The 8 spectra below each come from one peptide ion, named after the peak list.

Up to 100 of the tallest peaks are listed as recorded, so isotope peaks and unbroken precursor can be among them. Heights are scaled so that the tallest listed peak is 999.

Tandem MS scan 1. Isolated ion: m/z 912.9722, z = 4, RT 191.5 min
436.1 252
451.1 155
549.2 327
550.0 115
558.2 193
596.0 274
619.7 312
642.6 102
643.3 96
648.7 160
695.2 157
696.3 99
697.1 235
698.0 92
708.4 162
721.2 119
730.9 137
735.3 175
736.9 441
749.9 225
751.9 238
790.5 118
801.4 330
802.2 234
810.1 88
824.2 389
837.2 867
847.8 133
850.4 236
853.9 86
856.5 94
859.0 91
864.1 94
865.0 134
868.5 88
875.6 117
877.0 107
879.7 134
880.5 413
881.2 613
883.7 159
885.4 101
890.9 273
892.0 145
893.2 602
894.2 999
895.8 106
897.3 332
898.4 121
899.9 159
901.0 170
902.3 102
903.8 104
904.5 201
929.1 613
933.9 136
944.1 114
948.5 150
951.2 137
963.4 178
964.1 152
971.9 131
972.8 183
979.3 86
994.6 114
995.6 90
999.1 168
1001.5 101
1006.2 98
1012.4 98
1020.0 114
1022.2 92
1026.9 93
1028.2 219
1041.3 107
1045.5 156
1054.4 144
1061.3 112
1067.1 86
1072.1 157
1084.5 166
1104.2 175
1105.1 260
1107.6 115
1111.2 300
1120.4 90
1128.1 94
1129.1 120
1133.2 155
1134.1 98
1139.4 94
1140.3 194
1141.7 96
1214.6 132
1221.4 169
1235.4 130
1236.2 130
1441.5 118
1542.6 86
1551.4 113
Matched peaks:
y3 +M(+15.99)NR: 436.1
y4 +I: 549.2
y6 +SV: 735.3
y8 +ED: 979.3
y9 +Q: 1107.6
y10 +N: 1221.4
y12 +GY: 1441.5
y13 +T: 1542.6
y15 2+ +SY: 897.3
b11 2+: 751.9
b12 2+ +V: 801.4
b13 2+ +A: 837.2
b15 2+ +IA: 929.1
b16 2+ +S: 972.8
b19 2+ +YTG: 1133.2
b20 2+ +Y: 1214.6
b6-NH3: 1001.5
y7 or b4: 850.4
y4 isotope: 550.0
Likeliest peptide: (+304.21)-FRELPAGINSIVAIASYTGYNQEDSVIM(+15.99)NR
Est. probability: 0.99
Share of listed intensity explained: 25%
Source protein: DNA-directed RNA polymerase II subunit RPB2 (Polr2b, Q8CFI7)
Taxon: Mus musculus
Neutral mass: 3647.860 Da

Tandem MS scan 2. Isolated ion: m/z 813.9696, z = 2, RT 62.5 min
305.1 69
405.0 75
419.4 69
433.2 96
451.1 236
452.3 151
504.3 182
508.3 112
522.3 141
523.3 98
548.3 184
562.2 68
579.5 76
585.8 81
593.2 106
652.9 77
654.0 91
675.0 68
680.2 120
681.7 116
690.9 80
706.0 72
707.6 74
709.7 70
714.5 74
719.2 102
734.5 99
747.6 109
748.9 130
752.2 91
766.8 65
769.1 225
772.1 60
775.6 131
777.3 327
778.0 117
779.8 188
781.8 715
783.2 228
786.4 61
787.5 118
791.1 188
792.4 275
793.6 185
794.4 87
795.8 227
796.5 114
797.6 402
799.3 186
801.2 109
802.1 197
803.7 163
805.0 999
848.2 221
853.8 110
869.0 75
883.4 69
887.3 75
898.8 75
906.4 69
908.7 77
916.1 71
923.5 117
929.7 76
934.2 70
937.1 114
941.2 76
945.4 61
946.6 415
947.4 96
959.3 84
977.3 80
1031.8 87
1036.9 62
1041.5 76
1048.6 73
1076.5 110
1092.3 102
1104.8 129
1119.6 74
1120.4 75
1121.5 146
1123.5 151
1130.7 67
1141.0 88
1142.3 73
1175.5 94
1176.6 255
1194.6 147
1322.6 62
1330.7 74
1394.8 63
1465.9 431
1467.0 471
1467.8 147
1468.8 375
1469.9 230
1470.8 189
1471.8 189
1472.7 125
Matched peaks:
y1 +K(+304.21): 451.1
y2 +Q: 579.5
y7: 1123.5
y8 +A: 1194.6
b1 +(+304.21)-Q: 433.2
b2 +A: 504.3
b4 +SQ: 719.2
b7 +ESL: 1048.6
b8 +Q: 1176.6
precursor-H2O 2+: 805.0
Likeliest peptide: (+304.21)-QASQESLQK(+304.21)
Est. probability: 0.98
Share of listed intensity explained: 16%
Source protein: Retroelement silencing factor 1 (Resf1, Q5DTW7)
Taxon: Mus musculus
Neutral mass: 1625.925 Da

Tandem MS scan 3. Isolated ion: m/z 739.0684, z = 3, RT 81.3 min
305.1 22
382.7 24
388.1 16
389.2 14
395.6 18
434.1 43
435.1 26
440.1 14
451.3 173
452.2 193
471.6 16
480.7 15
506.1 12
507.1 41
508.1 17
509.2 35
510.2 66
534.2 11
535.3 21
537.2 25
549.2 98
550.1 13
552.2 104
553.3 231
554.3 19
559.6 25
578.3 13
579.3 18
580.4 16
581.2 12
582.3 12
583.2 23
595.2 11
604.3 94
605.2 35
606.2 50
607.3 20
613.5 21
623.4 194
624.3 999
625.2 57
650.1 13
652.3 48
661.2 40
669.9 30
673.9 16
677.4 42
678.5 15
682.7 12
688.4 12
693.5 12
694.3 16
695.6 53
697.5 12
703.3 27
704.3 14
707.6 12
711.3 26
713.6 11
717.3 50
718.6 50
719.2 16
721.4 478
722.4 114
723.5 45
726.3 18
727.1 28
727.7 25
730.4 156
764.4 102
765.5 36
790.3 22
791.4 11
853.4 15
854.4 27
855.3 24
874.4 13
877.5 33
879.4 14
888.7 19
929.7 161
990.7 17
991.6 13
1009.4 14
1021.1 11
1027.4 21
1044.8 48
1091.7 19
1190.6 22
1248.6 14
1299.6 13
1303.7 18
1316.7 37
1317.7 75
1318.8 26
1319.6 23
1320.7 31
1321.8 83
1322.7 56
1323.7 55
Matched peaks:
y7: 877.5
b2 +(+304.21)-DS: 507.1
b4 +LG: 677.4
b10 2+: 613.5
b11 2+ +I: 669.9
b10-H2O 2+: 604.3
b11-H2O: 1320.7
y6 or b5: 764.4
b2 isotope: 508.1
b4 isotope: 678.5
Likeliest peptide: (+304.21)-DSLGSDSSTAIIPHELIR
Est. probability: 0.90
Share of listed intensity explained: 8%
Source protein: Suppressor of fused homolog (Sufu, Q9Z0P7)
Taxon: Mus musculus
Neutral mass: 2214.183 Da

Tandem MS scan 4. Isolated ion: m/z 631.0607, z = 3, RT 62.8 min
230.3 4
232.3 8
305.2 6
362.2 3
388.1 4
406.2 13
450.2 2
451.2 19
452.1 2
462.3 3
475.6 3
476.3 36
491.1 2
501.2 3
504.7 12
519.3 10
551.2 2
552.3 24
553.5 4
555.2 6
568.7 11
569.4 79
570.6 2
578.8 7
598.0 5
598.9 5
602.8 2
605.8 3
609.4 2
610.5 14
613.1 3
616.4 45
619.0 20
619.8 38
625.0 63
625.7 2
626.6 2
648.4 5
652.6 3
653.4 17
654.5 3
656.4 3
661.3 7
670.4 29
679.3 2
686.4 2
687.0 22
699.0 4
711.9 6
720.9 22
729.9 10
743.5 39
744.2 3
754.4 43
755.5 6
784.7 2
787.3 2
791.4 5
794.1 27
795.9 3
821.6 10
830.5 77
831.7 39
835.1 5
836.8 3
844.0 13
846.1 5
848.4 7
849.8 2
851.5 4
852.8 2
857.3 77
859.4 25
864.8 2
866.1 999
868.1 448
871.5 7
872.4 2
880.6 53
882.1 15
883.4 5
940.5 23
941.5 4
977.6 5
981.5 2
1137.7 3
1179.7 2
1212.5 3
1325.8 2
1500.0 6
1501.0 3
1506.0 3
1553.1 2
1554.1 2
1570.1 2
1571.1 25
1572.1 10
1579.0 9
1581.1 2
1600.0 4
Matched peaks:
y2 +TK(+304.21): 552.3
y4 +TT: 754.4
y6 +GE: 940.5
y7 2+ +K(+304.21): 687.0
y8 2+ +L: 743.5
b3 2+ +(+304.21)-TLK(+304.21): 476.3
b5 2+ +GE: 569.4
b6 2+ +T: 619.8
b7 2+ +T: 670.4
b8 2+ +T: 720.9
precursor-H2O 3+: 625.0
y2 isotope: 553.5
y4 isotope: 755.5
y6 isotope: 941.5
Likeliest peptide: (+304.21)-TLK(+304.21)GETTTK(+304.21)
Est. probability: 0.99
Share of listed intensity explained: 16%
Source protein: Immunoglobulin G-binding protein G (spg, P06654)
Taxon: Streptococcus sp.
Neutral mass: 1890.160 Da

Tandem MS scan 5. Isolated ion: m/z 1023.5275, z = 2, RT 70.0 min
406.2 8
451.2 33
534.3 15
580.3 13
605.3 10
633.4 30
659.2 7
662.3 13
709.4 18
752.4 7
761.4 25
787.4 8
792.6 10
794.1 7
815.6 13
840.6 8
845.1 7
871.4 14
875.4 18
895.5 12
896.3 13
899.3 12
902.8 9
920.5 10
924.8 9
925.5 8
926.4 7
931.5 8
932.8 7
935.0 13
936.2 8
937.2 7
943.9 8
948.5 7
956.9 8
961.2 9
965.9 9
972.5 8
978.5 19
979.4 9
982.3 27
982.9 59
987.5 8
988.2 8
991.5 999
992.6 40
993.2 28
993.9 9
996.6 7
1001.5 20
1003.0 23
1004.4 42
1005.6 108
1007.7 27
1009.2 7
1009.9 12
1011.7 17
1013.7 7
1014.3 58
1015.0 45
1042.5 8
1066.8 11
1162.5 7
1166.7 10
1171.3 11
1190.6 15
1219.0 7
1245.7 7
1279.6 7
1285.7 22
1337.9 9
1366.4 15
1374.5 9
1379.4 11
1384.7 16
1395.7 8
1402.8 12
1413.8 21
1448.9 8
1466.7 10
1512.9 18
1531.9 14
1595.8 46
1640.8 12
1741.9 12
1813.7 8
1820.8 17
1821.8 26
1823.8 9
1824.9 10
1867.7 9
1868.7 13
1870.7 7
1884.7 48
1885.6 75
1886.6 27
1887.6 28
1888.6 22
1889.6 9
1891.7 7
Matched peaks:
y1 +K(+304.21): 451.2
y7: 1285.7
y8 +Q: 1413.8
b3 +(+304.21)-TQV: 633.4
b4 +Q: 761.4
b6 +NE: 1004.4
b10: 1595.8
Likeliest peptide: (+304.21)-TQVQNEWM(+15.99)EEK(+304.21)
Est. probability: 0.90
Share of listed intensity explained: 8%
Source protein: ATP-dependent DNA helicase Q5 (Recql5, Q8VID5)
Taxon: Mus musculus
Neutral mass: 2045.040 Da

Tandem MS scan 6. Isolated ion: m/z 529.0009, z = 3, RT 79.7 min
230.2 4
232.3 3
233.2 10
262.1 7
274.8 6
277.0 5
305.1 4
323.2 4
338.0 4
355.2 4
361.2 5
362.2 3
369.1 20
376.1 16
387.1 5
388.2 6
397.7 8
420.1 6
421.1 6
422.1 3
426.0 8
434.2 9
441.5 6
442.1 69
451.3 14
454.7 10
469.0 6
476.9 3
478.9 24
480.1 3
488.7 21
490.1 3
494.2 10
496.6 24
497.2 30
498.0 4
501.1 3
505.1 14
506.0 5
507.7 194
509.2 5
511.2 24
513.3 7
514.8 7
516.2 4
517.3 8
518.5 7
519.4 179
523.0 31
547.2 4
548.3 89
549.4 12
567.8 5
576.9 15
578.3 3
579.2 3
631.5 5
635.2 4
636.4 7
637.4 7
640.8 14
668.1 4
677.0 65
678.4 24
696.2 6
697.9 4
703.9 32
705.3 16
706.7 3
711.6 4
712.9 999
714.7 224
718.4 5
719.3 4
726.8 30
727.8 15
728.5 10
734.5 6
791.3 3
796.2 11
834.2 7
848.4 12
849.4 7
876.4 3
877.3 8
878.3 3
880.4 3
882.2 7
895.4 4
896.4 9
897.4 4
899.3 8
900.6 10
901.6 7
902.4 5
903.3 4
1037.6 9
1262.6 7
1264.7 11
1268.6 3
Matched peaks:
y2 +PK(+304.21): 548.3
b5 2+: 519.4
precursor-H2O 3+: 523.0
y2 isotope: 549.4
Likeliest peptide: (+304.21)-K(+304.21)GGGEPK(+304.21)
Est. probability: 0.90
Share of listed intensity explained: 12%
Neutral mass: 1583.981 Da

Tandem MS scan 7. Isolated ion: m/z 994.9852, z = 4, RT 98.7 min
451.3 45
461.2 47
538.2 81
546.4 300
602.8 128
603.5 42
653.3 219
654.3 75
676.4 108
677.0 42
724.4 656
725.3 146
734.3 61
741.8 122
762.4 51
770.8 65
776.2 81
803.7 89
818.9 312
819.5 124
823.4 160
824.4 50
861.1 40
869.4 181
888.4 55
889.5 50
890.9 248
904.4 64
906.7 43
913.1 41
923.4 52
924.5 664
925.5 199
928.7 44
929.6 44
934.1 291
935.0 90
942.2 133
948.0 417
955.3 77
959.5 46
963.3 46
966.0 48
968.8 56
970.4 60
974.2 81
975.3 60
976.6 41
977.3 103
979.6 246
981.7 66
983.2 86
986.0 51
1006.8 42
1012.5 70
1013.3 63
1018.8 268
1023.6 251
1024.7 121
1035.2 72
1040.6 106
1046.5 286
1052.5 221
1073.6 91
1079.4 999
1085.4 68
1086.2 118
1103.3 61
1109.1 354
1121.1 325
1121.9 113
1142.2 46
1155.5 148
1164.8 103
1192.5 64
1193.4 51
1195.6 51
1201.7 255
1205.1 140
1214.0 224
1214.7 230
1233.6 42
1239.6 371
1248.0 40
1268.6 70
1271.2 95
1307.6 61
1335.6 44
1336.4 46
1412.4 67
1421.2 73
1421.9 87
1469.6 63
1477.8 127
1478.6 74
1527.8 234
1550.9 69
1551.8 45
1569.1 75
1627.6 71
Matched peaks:
y4: 538.2
y5 +D: 653.3
y6 +A: 724.4
y7 +V: 823.4
y8 +T: 924.5
y9 +V: 1023.6
y12 +NGL: 1307.6
y14 +NE: 1550.9
y19 2+: 1012.5
b7 2+: 546.4
b8 2+ +L: 602.8
b9 2+ +M(+15.99): 676.4
b11 2+ +DG: 762.4
b12 2+ +L: 818.9
b14 2+ +TE: 934.1
b19 2+: 1164.8
b20 2+ +V: 1214.0
b21 2+ +N: 1271.2
b22 2+ +E: 1335.6
b24 2+ +NG: 1421.2
b25 2+ +L: 1477.8
b7-H2O: 1073.6
b19-H2O 2+: 1155.5
b20-H2O 2+: 1205.1
b13 2+ or y16 2+: 869.4
y5 isotope: 654.3
y6 isotope: 725.3
y7 isotope: 824.4
y8 isotope: 925.5
y9 isotope: 1024.7
y14 isotope: 1551.8
Likeliest peptide: (+304.21)-RTDEDAVLM(+15.99)DGLTESDTASVNENGLVTVADYISR
Est. probability: 0.99
Share of listed intensity explained: 39%
Source protein: Isoform C of RNA-binding protein FXR1 (Fxr1, Q61584-4)
Taxon: Mus musculus
Neutral mass: 3975.912 Da

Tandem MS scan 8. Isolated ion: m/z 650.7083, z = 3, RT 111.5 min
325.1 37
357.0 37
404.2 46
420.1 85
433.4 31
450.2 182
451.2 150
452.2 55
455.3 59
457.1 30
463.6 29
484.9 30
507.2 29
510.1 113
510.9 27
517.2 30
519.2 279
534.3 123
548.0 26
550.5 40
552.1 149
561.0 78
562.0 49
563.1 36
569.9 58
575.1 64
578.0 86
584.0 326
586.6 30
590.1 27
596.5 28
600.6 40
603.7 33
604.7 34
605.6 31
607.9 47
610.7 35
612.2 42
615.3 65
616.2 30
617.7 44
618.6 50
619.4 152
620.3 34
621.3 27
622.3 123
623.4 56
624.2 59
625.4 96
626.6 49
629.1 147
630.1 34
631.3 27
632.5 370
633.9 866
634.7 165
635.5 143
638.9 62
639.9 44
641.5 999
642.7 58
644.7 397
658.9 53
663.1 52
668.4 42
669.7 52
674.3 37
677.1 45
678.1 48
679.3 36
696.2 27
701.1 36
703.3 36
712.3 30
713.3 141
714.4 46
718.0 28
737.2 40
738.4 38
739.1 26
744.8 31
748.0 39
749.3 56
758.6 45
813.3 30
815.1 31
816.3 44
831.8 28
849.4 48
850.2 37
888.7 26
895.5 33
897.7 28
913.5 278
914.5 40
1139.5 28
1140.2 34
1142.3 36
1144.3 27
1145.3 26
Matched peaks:
y7: 703.3
y9 +PL: 913.5
y12 2+ +PVQ: 619.4
b4: 713.3
b7 2+ +PVQ: 519.2
precursor-H2O 3+: 644.7
b4 isotope: 714.4
y9 isotope: 914.5
Likeliest peptide: (+304.21)-GLHTPVQPLSSSPGLR
Est. probability: 0.98
Share of listed intensity explained: 16%
Source protein: Trinucleotide repeat-containing gene 6B protein (Tnrc6b, Q8BKI2)
Taxon: Mus musculus
Neutral mass: 1949.103 Da

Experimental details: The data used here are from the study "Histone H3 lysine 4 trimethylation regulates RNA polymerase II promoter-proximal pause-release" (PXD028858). Sample from Mus musculus. Experimental condition: strain: E14 embryonic stem cells, DPY30-mAID; material: cells; extract: immunoprecipitate; mixed conditions: vehicle (DMSO) 0 h and auxin 8 h; anti-RNA polymerase II and IgG control pull-downs. Digested with trypsin. Acquired on Orbitrap Fusion Lumos with CID. Expect fragment mass errors of up to 0.5 m/z.